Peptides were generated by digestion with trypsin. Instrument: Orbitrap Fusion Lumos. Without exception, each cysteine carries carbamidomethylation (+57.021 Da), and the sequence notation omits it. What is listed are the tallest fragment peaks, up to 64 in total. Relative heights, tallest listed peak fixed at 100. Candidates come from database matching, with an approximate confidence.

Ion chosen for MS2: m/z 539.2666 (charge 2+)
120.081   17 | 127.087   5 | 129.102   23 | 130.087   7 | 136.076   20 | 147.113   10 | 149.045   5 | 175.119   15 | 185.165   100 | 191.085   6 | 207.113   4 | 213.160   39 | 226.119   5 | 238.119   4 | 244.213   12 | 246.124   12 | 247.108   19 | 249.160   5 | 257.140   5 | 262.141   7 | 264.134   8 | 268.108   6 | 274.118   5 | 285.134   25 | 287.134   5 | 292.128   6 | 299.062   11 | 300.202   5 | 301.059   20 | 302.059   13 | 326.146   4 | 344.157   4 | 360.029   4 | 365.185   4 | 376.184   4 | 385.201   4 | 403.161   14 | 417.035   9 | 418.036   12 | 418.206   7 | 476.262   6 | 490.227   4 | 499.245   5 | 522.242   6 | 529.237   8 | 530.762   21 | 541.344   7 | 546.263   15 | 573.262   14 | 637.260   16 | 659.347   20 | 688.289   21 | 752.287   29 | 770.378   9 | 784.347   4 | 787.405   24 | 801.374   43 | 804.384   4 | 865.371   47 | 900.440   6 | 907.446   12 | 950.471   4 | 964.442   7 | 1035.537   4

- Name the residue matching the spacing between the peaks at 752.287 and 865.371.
  The gap comes to 113.084. The residue that fits is leucine or isoleucine (L/I), residue mass 113.084.

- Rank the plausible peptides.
  IVIDM(ox)NNDK
Confidence in the match: near certain

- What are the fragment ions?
  147.113 is y1 | 262.141 is y2 | 376.184 is y3 | 490.227 is y4 | 637.260 is y5 | 752.287 is y6 | 865.371 is y7 | 964.442 is y8 | 213.160 is b2 | 129.102 is y1-H2O | 130.087 is y1-NH3 | 573.262 is y5-CH4SO | 688.289 is y6-CH4SO | 801.374 is y7-CH4SO | 900.440 is y8-CH4SO | 185.165 is a2

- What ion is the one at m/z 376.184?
  m/z 376.184: y3, the last 3 residues (NDK), charge 1+.

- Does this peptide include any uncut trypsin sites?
  No missed cleavages.

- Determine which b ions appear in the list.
  b2.

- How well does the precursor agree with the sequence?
  The computed m/z is 539.2659; the error is therefore +1.3 ppm.